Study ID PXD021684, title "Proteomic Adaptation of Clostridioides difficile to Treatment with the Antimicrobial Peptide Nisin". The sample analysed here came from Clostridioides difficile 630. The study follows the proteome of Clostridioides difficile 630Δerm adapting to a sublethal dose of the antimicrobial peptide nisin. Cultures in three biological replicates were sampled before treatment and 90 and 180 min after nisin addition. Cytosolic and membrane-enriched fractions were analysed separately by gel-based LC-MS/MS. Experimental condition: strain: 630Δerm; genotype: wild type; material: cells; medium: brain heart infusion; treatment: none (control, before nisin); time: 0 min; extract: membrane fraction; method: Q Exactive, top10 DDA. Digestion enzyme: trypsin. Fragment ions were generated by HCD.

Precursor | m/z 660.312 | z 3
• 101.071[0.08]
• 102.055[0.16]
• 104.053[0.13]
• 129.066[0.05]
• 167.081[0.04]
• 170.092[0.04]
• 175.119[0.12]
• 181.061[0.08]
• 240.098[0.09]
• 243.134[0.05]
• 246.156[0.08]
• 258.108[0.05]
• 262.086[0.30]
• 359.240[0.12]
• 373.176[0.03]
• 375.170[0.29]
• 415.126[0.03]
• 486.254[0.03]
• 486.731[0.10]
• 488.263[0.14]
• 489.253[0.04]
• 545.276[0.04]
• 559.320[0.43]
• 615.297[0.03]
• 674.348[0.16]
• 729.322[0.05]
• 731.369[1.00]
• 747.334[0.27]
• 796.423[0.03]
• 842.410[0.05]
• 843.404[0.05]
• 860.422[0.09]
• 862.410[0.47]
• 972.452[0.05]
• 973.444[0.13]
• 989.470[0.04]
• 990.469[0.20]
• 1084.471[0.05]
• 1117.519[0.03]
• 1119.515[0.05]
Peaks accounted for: {"175.119": "y1 +R", "246.156": "y2 +A", "359.240": "y3 +L", "559.320": "y5 +AE", "674.348": "y6 +D", "731.369": "y7 +G", "862.410": "y8 +M", "990.469": "y9 +Q", "1119.515": "y10 +E", "262.086": "b2 +NM(+15.99)", "375.170": "b3 +L", "545.276": "b5 +LG", "747.334": "b7 +SD", "860.422": "b8 +L", "989.470": "b9 +E", "1117.519": "b10 +Q", "973.444": "y9-NH3", "486.731": "y9-H2O^2", "729.322": "b7-H2O", "796.423": "b8-CH4SO", "842.410": "b8-H2O", "240.098": "EQ-H2O internal", "243.134": "LE internal", "258.108": "EQ internal", "101.071": "Q immonium", "102.055": "E immonium", "104.053": "M immonium"}
Peptide call: NM(+15.99)LLGSDLEQMGDAELAR
P(correct): 0.99
Mods: oxidation on M2
Calculated mass: 1977.9136 Da
Share of listed intensity explained: 87%
Cleavages seen: 13 of 17
Source protein: Magnesium-transporting ATPase, P-type 1 (mgtA, Q180M0)
Protein's organism: Clostridioides difficile
Precursor neutral mass: 1977.914 Da